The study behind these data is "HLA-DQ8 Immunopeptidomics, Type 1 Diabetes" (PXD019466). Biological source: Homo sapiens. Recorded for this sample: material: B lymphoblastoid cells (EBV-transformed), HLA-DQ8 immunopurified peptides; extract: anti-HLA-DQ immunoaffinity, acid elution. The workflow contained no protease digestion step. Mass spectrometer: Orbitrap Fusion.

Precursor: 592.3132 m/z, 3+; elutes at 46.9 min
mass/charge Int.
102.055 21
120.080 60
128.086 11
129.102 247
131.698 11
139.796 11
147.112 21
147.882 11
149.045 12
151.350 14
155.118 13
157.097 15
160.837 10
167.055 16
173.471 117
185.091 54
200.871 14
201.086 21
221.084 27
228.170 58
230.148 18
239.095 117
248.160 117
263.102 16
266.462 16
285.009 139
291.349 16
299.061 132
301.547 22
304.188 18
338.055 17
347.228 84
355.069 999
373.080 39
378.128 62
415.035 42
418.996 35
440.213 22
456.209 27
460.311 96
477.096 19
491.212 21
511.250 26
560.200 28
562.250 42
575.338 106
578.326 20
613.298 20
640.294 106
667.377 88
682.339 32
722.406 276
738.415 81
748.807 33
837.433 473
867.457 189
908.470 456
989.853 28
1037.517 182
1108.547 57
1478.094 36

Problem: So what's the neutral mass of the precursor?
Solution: In daltons, 1773.918, from (m/z − 1.00728) × 3.

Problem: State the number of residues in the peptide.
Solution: 17 amino acid residues.

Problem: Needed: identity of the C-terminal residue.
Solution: Lysine, K.

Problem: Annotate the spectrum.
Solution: 837.43 [y7]; 908.47 [y8]; 722.41 [y6]; 129.10 [y1-18]; 867.46 [b9]; 1037.52 [y9]; 248.16 [y2]; 575.34 [y5]; 460.31 [y4]; 667.38 [b7]; 347.23 [y3]; 738.42 [b8]; 378.13 [int DFD]; 120.08 [imm F]; 228.17 [b2]; 1108.55 [y10]; 185.09 [int PS]; 682.34 [y13^2+]; 456.21 [int PSAAE]; 511.25 [int PSPSAA]; 440.21 [int PSPSA]; 147.11 [y1]; 491.21 [int DFDI]; 201.09 [int AE]; 102.06 [imm E]; 578.33 [b6-18]; 230.15 [y2-18]; 263.10 [int DF]; 157.10 [int PS-28]

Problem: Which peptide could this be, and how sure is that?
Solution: VKPSPSAAEADFDIVTK (prob. 0.99)

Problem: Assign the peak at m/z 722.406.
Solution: Peak at m/z 722.406, assigned y6: the last 6 residues (FDIVTK), charge 1+.

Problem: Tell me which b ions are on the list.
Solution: b2, b7, b8 and b9.

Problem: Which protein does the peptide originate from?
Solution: Tax1-binding protein 1 (TAX1BP1, Q86VP1), residues 505 to 521.